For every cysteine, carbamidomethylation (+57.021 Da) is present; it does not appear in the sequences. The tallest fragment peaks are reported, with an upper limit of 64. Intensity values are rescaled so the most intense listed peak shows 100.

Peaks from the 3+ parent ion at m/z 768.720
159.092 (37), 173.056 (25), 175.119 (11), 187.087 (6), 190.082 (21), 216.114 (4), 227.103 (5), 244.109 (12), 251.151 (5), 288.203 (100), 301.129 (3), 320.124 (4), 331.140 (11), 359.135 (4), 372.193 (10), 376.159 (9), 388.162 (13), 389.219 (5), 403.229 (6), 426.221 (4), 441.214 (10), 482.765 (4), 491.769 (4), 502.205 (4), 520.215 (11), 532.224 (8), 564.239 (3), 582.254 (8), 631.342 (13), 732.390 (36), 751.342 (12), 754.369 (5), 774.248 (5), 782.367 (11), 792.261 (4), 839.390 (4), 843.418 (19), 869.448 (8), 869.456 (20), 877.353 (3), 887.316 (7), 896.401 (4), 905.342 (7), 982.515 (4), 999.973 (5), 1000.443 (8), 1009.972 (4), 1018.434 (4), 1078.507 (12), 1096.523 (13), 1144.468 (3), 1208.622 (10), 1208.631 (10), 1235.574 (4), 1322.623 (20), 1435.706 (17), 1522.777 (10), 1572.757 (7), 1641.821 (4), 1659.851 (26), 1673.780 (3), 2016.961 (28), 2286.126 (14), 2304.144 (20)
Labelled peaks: y1 (175.119) | y2 (288.203) | y3 (403.229) | y5 (631.342) | y6 (732.390) | y7 (869.448) | y8²⁺ (491.769) | y10 (1208.631) | y14 (1522.777) | y15 (1659.851) | b3 (372.193) | b4 (532.224) | b6 (782.367) | b7 (839.390) | b8 (896.401) | b10 (1096.523) | b12 (1322.623) | b13 (1435.706) | b14 (1572.757) | b18 (2016.961) | y7-H2O²⁺ (426.221) | y8-H2O²⁺ (482.765) | y15-H2O (1641.821) | b10-H2O (1078.507) | b18-H2O²⁺ (999.973) | a6 (754.369) | prec (2304.144) | int. PE (227.103) | int. IH (251.151)
Candidates, best first:
- (pyro)-QFLCIHGGLSPELHTLDDIR: very high, 99%
Calculated monoisotopic mass: 2303.1369 Da; Intensity explained: 56%

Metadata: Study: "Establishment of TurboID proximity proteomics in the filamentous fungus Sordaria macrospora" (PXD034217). Origin (species): Sordaria macrospora. Sample details: material: mycelium; medium: Sordaria Westergaard's medium with 50 nM biotin and 40 mg/L arginine; time: 4 days growth; treatment: biotin boost 10 µM, 30 min; extract: biotin affinity purification (Strep-Tactin). Digestion enzyme: trypsin. Instrument = Q Exactive HF. Processing: isotope clusters collapsed and converted to charge 1; other peaks left as measured.